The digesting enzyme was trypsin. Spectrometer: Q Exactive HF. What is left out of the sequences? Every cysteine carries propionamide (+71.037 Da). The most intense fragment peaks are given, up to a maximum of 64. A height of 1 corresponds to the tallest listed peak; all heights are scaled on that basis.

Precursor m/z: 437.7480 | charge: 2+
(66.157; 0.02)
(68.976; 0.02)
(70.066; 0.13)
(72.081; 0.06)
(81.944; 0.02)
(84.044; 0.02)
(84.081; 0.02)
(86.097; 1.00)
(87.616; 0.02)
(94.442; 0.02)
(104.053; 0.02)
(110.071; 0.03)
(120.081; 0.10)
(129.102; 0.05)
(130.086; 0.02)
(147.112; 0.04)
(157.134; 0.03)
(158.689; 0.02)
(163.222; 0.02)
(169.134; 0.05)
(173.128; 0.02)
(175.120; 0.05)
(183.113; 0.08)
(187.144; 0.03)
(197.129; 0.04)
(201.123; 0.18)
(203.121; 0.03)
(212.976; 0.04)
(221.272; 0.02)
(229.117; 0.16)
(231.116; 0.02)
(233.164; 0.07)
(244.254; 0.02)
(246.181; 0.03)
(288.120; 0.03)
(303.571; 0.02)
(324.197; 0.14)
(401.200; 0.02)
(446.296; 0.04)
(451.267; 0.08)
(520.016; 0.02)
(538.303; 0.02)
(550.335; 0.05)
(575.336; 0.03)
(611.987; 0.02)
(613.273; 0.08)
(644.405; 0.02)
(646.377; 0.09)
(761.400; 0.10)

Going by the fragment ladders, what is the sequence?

With a charge of 2+, the precursor at m/z 437.7480 amounts to 873.481 Da as a neutral molecule.

y series, read from the C-terminus, starting from water plus a proton (19.018):
y1 147.112: +128.094 = K
y2 246.181: +99.069 = V
y4 446.296: +200.115 = a gap that could be L/I + S, or T + V
y5 575.336: +129.040 = E
y6 646.377: +71.041 = A
y7 761.400: +115.023 = D
Step from the last y ion to MH+: 113.09 = L/I

Combined: LDAE<gap 200.115>VK. These steps give only the mass of each gap. Each L may be isoleucine.

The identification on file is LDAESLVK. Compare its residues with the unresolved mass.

Gap 200.115 -> SL (200.116)
Peptide mass: 873.481 Da (calculated).

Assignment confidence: 0.99
Interpreted peaks: y1 = 147.112, y2 = 246.181, y4 = 446.296, y5 = 575.336, y6 = 646.377, y7 = 761.400, b2 = 229.117, y1-H2O = 129.102, y1-NH3 = 130.086, a2 = 201.123, int AES = 288.120, int AESL = 401.200, imm(V) = 72.081, imm(E-H2O) = 84.044, imm(K-NH3) = 84.081, imm(L/I) = 86.097